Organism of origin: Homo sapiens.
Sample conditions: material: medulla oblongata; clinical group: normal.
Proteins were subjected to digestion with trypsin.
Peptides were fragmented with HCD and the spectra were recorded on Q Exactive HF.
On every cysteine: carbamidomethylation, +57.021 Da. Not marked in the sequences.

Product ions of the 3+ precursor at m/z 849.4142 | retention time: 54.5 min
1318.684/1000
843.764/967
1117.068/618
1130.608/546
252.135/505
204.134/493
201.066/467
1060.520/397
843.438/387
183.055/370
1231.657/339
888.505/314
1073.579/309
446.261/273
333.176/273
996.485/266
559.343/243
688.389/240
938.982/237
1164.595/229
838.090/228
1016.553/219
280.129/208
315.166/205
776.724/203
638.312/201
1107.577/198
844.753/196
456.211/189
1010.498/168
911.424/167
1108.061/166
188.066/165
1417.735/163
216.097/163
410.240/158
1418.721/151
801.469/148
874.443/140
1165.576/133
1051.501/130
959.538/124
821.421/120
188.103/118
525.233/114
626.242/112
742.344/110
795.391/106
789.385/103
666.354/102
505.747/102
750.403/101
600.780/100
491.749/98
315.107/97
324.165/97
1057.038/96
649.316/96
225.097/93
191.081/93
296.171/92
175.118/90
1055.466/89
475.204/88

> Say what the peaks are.
191.081 -> a1, 204.134 -> y2, 216.097 -> int(TGG), 315.107 -> b2-H2O, 315.166 -> y3-H2O, 324.165 -> int(VSH), 333.176 -> y3, 446.261 -> y4, 559.343 -> y5, 688.389 -> y6, 776.724 -> y23³⁺, 801.469 -> y7, 821.421 -> y17²⁺, 888.505 -> y8, 959.538 -> y9, 1016.553 -> y10, 1057.038 -> y21²⁺, 1073.579 -> y11, 1107.577 -> y22²⁺, 1130.608 -> y12, 1164.595 -> y23²⁺, 1231.657 -> y13, 1318.684 -> y14, 1417.735 -> y15

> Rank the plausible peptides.
W[Dioxidation]NTEDKVSHVSTGGGASLELLEGK
Posterior probability: 0.85
Next best: something unlisted (0.15)